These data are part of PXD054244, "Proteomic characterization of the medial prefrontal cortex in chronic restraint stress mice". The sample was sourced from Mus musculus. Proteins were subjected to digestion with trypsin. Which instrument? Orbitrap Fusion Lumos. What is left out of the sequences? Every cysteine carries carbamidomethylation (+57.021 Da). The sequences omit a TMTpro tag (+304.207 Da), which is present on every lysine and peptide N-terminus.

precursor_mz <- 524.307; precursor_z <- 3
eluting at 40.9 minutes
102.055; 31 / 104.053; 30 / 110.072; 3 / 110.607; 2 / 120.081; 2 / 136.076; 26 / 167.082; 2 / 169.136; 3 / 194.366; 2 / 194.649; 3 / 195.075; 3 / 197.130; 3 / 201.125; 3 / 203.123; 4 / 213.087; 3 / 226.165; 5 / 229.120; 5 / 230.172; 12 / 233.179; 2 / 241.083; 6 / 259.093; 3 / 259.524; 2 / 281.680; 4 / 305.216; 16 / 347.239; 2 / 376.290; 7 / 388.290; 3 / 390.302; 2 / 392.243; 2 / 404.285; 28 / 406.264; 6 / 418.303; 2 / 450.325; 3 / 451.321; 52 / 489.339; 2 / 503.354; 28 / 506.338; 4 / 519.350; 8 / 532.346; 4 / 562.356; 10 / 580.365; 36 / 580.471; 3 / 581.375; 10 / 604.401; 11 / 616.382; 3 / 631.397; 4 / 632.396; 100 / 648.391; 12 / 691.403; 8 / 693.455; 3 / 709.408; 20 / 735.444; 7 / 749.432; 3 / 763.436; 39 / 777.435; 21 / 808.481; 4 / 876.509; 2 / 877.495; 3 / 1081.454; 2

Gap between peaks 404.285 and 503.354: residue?
Gap: 99.069 | Match: valine (V) | Residue mass: 99.068

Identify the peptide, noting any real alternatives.
VVEMVEEK
Match probability: 0.99

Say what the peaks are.
451.321 is y1 | 226.165 is y1 2+ | 580.365 is y2 | 709.408 is y3 | 808.481 is y4 | 404.285 is b1 | 503.354 is b2 | 632.396 is b3 | 763.436 is b4 | 562.356 is y2-H2O | 281.680 is y2-H2O 2+ | 691.403 is y3-H2O | 376.290 is a1 | 604.401 is a3 | 735.444 is a4 | 201.125 is internal-VE-CO | 229.120 is internal-VE | 241.083 is internal-EE-H2O | 259.093 is internal-EE | 102.055 is E immonium | 104.053 is M immonium | 305.216 is tag ion

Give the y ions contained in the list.
y1, y2, y3 and y4.

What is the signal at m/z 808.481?
What appears at m/z 808.481 is y4, namely the last 4 residues (VEEK), charge 1+.

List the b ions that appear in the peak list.
b1, b2, b3 and b4.